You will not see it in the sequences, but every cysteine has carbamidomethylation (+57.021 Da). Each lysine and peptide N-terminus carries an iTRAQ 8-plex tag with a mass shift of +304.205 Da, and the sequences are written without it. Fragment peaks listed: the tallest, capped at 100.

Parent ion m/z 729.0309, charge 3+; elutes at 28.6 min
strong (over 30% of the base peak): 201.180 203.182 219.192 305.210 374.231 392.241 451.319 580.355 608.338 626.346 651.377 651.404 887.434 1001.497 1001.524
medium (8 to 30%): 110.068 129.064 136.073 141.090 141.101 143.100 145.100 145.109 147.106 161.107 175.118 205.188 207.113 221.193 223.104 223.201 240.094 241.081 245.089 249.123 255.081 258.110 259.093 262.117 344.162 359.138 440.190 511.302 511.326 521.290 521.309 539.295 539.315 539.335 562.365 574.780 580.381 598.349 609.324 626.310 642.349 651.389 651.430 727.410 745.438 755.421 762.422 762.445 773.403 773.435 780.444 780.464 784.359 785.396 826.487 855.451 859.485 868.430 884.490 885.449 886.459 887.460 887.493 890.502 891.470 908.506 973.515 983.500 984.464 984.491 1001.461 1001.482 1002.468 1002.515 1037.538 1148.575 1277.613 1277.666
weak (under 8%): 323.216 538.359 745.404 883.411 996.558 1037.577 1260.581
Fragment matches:
y1: 451.319
y2: 580.355
y3: 651.404
y4: 780.444
y5: 908.506
y6: 1037.538
b1: 392.241
b2: 539.315
b3: 626.346
b4: 773.403
b5: 887.460
b6: 1001.497
b7: 1148.575
b8: 1277.613
y4-H2O: 762.422
y5-H2O: 890.502
y5-NH3: 891.470
b2-H2O: 521.309
b3-H2O: 608.338
b6-H2O: 983.500
b6-NH3: 984.464
b8-NH3: 1260.581
a2: 511.326
a3: 598.349
Best match: SFSFNNFEQEAEK
ID confidence: 0.99
Also possible: none
Mods: only the fixed ones | Formula: C84[13C]14H145N23[15N]2O31 | Calculated monoisotopic mass: 2184.0949 Da | Intensity explained: 34% | Bond coverage: 12 of 12 | Organism: Arachis hypogaea | Cleavage: one end was not made by the enzyme | Residues the ladder does not order: none

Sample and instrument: This one is from Arachis hypogaea. Conditions of this sample: run type: fraction series; material: shell; extract: high-pH reversed-phase peptide fraction; itraq channels: mixed treatment conditions. The proteins had been digested by trypsin. Instrument = TripleTOF 5600.